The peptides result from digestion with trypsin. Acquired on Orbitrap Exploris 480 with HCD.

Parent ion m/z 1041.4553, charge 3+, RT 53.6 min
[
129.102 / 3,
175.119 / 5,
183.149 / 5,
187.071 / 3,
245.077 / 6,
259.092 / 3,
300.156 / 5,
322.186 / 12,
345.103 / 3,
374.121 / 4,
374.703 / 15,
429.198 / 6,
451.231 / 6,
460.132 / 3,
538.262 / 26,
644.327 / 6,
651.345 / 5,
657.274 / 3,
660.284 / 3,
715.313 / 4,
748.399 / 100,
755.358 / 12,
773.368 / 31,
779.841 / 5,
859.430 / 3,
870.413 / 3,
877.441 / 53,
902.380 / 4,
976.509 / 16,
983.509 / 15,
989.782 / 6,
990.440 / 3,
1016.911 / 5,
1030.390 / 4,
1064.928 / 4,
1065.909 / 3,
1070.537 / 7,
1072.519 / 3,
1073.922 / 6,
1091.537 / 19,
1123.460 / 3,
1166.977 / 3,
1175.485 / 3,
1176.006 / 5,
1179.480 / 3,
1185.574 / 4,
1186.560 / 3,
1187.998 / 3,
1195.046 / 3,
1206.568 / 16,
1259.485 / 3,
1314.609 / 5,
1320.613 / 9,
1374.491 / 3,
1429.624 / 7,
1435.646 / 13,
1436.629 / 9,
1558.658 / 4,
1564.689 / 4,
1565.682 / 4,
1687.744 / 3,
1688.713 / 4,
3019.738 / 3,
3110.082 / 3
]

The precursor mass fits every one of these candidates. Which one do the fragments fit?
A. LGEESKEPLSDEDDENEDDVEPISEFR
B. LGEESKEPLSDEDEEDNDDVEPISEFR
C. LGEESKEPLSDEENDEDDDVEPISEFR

Answer: B

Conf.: 99%
Ions assigned: 175.119 = y1; 322.186 = y2; 451.231 = y3; 538.262 = y4; 651.345 = y5; 748.399 = y6; 374.703 = y6^2; 877.441 = y7; 976.509 = y8; 1091.537 = y9; 1206.568 = y10; 1320.613 = y11; 1435.646 = y12; 1564.689 = y13; 1175.485 = y20^2; 300.156 = b3; 429.198 = b4; 644.327 = b6; 773.368 = b7; 870.413 = b8; 983.509 = b9; 1070.537 = b10; 1185.574 = b11; 1314.609 = b12; 1429.624 = b13; 715.313 = b13^2; 1558.658 = b14; 779.841 = b14^2; 1687.744 = b15; 1073.922 = b19^2; 1123.460 = b20^2; 1187.998 = b21^2; 859.430 = y7-H2O; 1166.977 = y20-NH3^2; 755.358 = b7-H2O; 1064.928 = b19-H2O^2; 1179.480 = b21-NH3^2; 187.071 = GE internal; 245.077 = DE internal; 259.092 = EE internal; 345.103 = DND internal; 374.121 = EDE internal; 460.132 = DNDD internal; 657.274 = PLSDED internal; 1565.682 = y13 iso1